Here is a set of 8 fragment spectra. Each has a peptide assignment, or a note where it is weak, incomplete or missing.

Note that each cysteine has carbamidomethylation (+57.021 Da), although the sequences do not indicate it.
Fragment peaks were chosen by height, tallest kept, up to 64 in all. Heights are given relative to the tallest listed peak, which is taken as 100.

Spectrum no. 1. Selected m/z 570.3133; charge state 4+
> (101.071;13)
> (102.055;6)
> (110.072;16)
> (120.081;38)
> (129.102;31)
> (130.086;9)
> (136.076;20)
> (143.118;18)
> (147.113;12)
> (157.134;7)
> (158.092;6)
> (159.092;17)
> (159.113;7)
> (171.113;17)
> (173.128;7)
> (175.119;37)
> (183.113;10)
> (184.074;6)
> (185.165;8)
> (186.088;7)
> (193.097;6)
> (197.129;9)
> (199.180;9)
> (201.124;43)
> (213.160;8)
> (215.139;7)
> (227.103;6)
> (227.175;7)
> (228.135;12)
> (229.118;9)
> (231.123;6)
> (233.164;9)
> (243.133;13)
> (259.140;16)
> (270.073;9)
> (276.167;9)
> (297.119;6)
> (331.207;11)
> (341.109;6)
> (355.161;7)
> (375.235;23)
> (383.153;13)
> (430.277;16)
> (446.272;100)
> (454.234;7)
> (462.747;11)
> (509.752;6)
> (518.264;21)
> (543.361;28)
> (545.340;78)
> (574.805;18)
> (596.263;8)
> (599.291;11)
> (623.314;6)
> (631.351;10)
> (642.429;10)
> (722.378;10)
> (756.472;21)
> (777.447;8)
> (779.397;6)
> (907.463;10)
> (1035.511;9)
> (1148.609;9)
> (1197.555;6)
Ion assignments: imm Q at 101.071, imm E at 102.055, imm H at 110.072, int VA-CO at 143.118, y1-NH3 at 158.092, int VA at 171.113, int VT-CO at 173.128, y1 at 175.119, int VT-H2O at 183.113, int IV-CO at 185.165, int GQ at 186.088, int LI-CO at 199.180, int VT at 201.124, int IV at 213.160, int LE-CO at 215.139, int LI at 227.175, int NI at 228.135, int LE at 243.133, y2-NH3 at 259.140, y2 at 276.167, y3 at 375.235, y4 at 446.272, b8^2 at 454.234, b9-NH3^2 at 509.752, b9^2 at 518.264, y5 at 545.340, b10^2 at 574.805, b5 at 623.314, b11^2 at 631.351, b6 at 722.378, b7 at 779.397, b8 at 907.463, b9 at 1035.511, b10 at 1148.609
Call: KHLEDVGQQLIEDNIVAVTR picked at isotope +1, high

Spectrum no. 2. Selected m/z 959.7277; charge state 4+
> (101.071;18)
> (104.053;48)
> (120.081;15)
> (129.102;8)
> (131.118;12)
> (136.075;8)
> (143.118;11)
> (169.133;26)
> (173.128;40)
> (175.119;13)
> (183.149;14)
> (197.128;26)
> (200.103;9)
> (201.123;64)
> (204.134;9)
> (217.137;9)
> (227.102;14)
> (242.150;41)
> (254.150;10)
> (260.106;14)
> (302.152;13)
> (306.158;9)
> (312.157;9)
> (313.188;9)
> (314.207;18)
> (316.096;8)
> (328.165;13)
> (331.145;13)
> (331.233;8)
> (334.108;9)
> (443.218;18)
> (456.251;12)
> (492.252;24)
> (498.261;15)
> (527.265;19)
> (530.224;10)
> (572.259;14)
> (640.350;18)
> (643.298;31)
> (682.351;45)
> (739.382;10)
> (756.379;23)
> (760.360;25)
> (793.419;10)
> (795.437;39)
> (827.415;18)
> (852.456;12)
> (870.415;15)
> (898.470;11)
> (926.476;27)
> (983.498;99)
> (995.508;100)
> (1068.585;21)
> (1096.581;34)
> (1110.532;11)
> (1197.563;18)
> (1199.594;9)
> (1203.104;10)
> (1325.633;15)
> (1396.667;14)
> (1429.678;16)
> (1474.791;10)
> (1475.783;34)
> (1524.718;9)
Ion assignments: imm Q at 101.071, imm M at 104.053, int PV-CO at 169.133, y1 at 175.119, int PV at 197.128, int QA at 200.103, int PE at 227.102, int LQ at 242.150, int MQ at 260.106, int IMG at 302.152, y2 at 306.158, int DPV at 312.157, int QAI at 313.188, int MSD-H2O at 316.096, int MQA at 331.145, int MSD at 334.108, y3 at 443.218, b4 at 456.251, b9^2 at 492.252, y9^2 at 498.261, int PVMQA at 527.265, y4 at 572.259, int PVMQAI at 640.350, y5 at 643.298, b6 at 682.351, y6 at 756.379, b7 at 795.437, y7 at 827.415, b16-NH3^2 at 870.415, b8 at 926.476, b9 at 983.498, y9 at 995.508, a10 at 1068.585, b10 at 1096.581, y10 at 1110.532, y11 at 1197.563, y22^2 at 1203.104, y12 at 1325.633, y13 at 1396.667, b13 at 1429.678, y14 at 1524.718
Call: LARDPEIMGIMSDPVMQAILQQAQSDPAALAEHMR picked at isotope +2, very high

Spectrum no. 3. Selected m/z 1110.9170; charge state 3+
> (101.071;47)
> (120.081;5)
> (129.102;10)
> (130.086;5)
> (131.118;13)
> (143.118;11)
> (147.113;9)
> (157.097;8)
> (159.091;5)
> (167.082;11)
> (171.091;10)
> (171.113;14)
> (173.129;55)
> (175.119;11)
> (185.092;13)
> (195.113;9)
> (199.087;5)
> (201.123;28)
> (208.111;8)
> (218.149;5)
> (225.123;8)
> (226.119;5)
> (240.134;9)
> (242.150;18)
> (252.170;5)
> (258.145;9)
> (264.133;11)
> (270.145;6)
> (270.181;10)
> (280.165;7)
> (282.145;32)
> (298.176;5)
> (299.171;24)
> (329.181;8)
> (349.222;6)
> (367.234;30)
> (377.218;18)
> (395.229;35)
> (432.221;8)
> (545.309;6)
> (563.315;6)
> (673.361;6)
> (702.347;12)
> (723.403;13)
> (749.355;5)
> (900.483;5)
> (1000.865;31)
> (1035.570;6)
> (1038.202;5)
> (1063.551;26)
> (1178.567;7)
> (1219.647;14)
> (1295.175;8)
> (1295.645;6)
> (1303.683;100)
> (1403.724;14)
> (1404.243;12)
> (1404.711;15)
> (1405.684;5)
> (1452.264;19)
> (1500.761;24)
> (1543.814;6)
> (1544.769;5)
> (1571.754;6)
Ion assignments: imm Q at 101.071, imm F at 120.081, int PS-CO at 157.097, int PS-H2O at 167.082, a2 at 173.129, y1 at 175.119, int PS at 185.092, int PP at 195.113, b2 at 201.123, int QP at 226.119, int APA at 240.134, int LQ at 242.150, int PPS-H2O at 264.133, int PSI-H2O at 280.165, int PPS at 282.145, int PSI at 298.176, b3 at 329.181, int PPSI at 395.229, y4 at 432.221, y5 at 545.309, int PPSIPA at 563.315, y6 at 673.361, y12^2 at 702.347, b7 at 723.403, y8 at 900.483, y28^3 at 1000.865, y9 at 1063.551, y10 at 1178.567, y22^2 at 1219.647, y24-NH3^2 at 1295.175, y24^2 at 1303.683, y26^2 at 1403.724, y27^2 at 1452.264, y28^2 at 1500.761, y14 at 1571.754
Call: SLQPPSIPAPGQRPIFAPAPQDYNIQLAGER picked at isotope +2, very high

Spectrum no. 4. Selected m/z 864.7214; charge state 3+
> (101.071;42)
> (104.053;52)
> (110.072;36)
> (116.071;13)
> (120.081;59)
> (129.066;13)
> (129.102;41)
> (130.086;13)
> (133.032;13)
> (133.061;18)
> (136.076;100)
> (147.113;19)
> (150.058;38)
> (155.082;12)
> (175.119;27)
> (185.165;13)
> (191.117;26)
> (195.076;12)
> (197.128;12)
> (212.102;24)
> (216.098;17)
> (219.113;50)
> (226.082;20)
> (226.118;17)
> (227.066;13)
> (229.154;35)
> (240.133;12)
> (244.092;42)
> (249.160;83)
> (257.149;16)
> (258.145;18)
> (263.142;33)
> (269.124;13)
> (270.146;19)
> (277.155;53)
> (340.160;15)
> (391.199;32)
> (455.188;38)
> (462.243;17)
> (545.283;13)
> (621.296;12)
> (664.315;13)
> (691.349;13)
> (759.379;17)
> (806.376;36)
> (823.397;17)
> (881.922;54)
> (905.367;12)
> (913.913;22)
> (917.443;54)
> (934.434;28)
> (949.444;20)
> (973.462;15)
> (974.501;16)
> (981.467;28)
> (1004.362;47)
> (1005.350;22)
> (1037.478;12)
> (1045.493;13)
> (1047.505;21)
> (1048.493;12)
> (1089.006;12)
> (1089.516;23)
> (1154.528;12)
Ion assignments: imm Q at 101.071, imm M at 104.053, imm H at 110.072, imm Y at 136.076, y1 at 150.058, int PGA at 226.118, a2 at 249.160, y2 at 263.142, int NPG at 269.124, b2 at 277.155, int NPGA at 340.160, b3 at 391.199, int PGAGGD at 455.188, int PHGGL at 462.243
Call: YLNPGAGGDSMDTDPHGGLTQDQIM picked at isotope +2, low; or YLNPGAGGDSMDTDPHGGLTQDQ[+0.9840]IM picked at isotope +1, very low

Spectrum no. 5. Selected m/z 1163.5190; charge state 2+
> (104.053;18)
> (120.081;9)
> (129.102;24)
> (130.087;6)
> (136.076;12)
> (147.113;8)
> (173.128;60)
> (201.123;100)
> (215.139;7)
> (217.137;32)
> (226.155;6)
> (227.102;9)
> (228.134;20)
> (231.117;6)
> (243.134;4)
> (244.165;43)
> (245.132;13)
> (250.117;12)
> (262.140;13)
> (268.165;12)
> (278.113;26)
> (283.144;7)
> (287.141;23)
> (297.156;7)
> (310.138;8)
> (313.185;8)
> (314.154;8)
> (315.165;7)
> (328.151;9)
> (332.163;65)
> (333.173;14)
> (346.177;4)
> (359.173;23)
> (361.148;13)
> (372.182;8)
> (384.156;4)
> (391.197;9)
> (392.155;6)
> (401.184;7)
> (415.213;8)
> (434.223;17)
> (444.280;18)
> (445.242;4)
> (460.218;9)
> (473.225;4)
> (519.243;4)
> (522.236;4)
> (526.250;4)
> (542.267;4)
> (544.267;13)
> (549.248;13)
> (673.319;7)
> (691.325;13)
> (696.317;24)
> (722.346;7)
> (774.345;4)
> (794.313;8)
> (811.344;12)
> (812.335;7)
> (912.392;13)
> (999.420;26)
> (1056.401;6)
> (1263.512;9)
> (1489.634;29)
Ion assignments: imm M at 104.053, imm F at 120.081, y1-H2O at 129.102, y1-NH3 at 130.087, imm Y at 136.076, y1 at 147.113, a2 at 173.128, b2 at 201.123, int MI-CO at 217.137, int PE at 227.102, int IN at 228.134, int VM at 231.117, int MI at 245.132, int NY-CO at 250.117, y2 at 262.140, int NY at 278.113, int PET-H2O at 310.138, b3-H2O at 314.154, y3-H2O at 315.165, int PET at 328.151, b3 at 332.163, y3 at 333.173, int MIN at 359.173, int INY at 391.197, int NYN at 392.155, y4 at 434.223, b4 at 445.242, int MINY at 522.236, b5-NH3 at 542.267, y5 at 549.248, y6 at 696.317, b6 at 722.346, y7-NH3 at 794.313, y7 at 811.344, y8 at 912.392, y9 at 999.420, y13 at 1489.634
Call: TVMINYNPETYSTDFDTADK picked at isotope +1, high

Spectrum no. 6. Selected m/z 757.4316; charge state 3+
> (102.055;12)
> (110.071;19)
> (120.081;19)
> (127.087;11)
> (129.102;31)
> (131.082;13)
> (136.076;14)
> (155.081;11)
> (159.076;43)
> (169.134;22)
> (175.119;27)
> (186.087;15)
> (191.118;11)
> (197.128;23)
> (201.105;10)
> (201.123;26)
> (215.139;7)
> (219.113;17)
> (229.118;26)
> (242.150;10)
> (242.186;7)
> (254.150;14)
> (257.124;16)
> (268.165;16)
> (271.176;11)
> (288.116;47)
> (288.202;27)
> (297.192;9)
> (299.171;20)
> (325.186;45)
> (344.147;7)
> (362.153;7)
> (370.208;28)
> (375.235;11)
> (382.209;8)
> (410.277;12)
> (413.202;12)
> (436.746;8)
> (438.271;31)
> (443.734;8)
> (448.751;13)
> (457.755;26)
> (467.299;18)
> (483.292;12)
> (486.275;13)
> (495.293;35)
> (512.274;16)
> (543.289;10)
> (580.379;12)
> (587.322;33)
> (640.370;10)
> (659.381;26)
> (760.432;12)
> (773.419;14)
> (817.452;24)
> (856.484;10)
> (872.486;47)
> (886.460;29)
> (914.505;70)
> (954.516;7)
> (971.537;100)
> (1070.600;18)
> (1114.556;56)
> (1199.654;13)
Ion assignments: imm E at 102.055, imm F at 120.081, y1 at 175.119, a2 at 191.118, b2-H2O at 201.105, b2 at 219.113, int VGP at 254.150, y3 at 375.235, int PTDV at 413.202, b8^2 at 436.746, y9-H2O^2 at 448.751, y9^2 at 457.755, b9^2 at 486.275, int PTDVV at 512.274, y6 at 659.381, y7 at 760.432, b7 at 773.419, y8 at 817.452, b8 at 872.486, y9 at 914.505, y11 at 1070.600, b11 at 1199.654
Call: AFLKPTDVVVEVGPGTGNITVR picked at isotope +1, high

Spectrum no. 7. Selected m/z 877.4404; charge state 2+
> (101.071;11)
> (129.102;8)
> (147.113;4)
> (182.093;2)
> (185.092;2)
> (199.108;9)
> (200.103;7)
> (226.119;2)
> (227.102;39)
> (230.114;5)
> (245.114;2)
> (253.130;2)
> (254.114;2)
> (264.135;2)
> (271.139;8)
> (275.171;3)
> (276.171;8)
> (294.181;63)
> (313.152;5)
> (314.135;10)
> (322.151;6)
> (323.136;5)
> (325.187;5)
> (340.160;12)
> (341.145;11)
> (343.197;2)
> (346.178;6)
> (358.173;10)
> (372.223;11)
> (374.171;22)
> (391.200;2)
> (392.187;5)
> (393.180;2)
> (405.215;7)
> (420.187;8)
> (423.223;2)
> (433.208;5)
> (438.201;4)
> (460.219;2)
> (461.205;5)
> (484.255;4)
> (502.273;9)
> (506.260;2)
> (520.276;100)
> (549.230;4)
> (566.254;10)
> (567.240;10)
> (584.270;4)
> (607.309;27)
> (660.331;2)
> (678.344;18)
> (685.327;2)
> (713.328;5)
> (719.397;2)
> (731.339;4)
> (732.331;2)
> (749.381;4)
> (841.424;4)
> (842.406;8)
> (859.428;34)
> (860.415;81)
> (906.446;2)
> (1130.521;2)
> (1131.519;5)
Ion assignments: imm Q at 101.071, y1-H2O at 129.102, y1 at 147.113, y3 at 275.171, b3-H2O at 325.187, b3 at 343.197, y4 at 372.223, b4 at 506.260, b13-NH3^2 at 731.339, y9 at 906.446, y11-NH3 at 1131.519
Call: LTQYVQNGPNEHPGAK picked at isotope +1, moderate

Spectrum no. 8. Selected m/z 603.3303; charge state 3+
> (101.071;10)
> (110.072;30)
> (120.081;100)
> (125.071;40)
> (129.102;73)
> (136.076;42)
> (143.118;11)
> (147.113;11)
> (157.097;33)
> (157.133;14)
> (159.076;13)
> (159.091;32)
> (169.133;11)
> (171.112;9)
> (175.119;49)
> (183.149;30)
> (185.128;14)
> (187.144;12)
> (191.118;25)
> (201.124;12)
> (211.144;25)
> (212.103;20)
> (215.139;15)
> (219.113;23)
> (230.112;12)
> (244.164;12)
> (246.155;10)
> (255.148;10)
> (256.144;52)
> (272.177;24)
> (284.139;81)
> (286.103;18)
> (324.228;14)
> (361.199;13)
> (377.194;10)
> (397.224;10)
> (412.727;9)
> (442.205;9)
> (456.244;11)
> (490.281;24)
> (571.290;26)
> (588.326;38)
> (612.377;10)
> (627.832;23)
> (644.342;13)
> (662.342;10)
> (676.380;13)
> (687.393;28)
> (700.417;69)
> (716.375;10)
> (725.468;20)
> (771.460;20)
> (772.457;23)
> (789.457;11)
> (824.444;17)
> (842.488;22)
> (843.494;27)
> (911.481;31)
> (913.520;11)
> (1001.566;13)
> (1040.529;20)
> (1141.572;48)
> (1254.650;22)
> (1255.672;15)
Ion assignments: imm H at 110.072, a2 at 129.102, b2 at 157.097, imm W at 159.091, y1 at 175.119, y2 at 361.199, int LPW at 397.224, y6^2 at 412.727, y7^2 at 456.244, y9^2 at 571.290, y4 at 588.326, y10^2 at 627.832, y5 at 687.393, y6 at 824.444, y7 at 911.481, y8 at 1040.529, y9 at 1141.572, y10 at 1254.650
Call: GVLPWITESHVNIWR picked at isotope +1, very high

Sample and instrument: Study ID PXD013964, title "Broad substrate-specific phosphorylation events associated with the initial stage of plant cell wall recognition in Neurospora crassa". The origin of the sample is Neurospora crassa. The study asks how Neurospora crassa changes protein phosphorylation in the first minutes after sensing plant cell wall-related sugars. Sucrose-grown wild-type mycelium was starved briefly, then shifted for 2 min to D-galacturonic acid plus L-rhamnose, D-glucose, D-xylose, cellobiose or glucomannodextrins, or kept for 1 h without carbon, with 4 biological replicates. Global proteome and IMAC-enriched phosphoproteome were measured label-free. Experimental condition: strain: FGSC 2489; genotype: wild type; medium: Vogel's salts, pre-grown on 2% sucrose; treatment: glucomannodextrins; dose: 2 mM; time: 2 minute. Digest: trypsin. Instrument of acquisition: Q Exactive.